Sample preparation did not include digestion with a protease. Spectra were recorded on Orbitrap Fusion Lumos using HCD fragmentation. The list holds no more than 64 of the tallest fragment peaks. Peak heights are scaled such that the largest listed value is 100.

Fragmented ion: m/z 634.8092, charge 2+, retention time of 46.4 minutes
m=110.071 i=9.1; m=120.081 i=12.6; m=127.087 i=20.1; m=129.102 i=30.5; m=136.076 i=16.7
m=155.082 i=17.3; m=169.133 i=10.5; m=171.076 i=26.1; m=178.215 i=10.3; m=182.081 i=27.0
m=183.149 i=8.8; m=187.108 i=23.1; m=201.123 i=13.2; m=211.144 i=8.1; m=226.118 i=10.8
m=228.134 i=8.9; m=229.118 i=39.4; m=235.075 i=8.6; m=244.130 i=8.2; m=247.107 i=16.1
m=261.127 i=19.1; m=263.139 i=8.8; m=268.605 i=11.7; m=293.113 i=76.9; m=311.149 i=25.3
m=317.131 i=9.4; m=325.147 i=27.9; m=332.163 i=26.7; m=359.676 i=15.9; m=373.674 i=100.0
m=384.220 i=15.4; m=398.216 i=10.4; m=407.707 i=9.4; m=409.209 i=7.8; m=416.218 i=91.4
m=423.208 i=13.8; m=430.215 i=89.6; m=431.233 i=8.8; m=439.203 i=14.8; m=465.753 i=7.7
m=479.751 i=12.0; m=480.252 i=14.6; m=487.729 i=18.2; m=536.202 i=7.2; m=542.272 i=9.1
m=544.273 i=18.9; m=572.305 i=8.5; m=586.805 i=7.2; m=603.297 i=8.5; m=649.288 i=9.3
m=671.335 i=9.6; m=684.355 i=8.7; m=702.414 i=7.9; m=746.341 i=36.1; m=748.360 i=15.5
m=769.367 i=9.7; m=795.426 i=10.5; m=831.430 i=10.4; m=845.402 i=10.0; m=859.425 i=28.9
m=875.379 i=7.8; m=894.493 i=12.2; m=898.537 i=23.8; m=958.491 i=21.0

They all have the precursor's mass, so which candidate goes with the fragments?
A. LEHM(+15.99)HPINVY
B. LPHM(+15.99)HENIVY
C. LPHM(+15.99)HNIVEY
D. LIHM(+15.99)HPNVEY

Answer: C
Matched b and y ions: 2 for A, 4 for B, 9 for C and 6 for D.

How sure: very high, 99%
Fragment ions: 182.08 is y1 +Y; 211.14 is b2 +LP; 746.34 is b6; 373.67 is b6^2; 859.43 is b7 +I; 430.22 is b7^2; 958.49 is b8 +V; 479.75 is b8^2; 544.27 is b9^2 +E; 293.11 is y2-H2O; 795.43 is b7-CH4SO; 894.49 is b8-CH4SO; 183.15 is a2; 831.43 is a7; 536.20 is internal HM(+15.99)HN; 110.07 is immonium H; 136.08 is immonium Y; 480.25 is b8^2+i